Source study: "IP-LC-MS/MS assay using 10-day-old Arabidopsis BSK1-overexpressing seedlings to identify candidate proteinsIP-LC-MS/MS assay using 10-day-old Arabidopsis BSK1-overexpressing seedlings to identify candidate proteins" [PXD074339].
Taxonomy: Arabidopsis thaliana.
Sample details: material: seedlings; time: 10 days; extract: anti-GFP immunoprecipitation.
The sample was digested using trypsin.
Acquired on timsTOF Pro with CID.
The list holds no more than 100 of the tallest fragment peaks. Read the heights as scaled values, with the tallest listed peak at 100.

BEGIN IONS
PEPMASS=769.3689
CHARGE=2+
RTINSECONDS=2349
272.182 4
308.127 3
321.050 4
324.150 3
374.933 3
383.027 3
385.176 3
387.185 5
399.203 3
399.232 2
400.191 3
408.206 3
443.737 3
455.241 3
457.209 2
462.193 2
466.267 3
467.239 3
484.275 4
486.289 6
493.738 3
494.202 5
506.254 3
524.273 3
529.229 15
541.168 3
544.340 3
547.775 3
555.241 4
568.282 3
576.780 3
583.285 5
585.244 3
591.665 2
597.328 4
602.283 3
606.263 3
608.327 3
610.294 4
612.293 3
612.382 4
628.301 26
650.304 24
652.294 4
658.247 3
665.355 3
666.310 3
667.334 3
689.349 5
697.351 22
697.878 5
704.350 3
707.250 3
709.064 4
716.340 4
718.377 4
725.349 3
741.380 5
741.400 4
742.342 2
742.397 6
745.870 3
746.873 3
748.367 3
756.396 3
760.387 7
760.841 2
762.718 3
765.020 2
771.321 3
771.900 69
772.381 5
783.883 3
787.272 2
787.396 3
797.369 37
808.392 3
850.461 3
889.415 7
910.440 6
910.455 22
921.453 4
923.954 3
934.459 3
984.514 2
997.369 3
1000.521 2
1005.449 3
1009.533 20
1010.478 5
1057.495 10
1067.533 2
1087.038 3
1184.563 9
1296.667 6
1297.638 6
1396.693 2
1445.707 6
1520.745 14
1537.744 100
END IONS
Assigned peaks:
ion	m/z
y6	650.30
y7 +F	797.37
y8 +I	910.44
y9 +V	1009.53
y13^2+	697.35
b4	400.19
b5 +E	529.23
b6 +V	628.30
b7 +I	741.38
b6-H2O	610.29
parent-H2O^2+	760.39
parent-NH3^2+	760.84
parent	1537.74
int. PTGE	385.18
int. PTGEVI	597.33
Candidate: [+57.0215]-SPTGEVIFGGETMR
Confidence in the match: 40%
Not ruled out: none of these (60%)
Observed mass: 1536.723 Da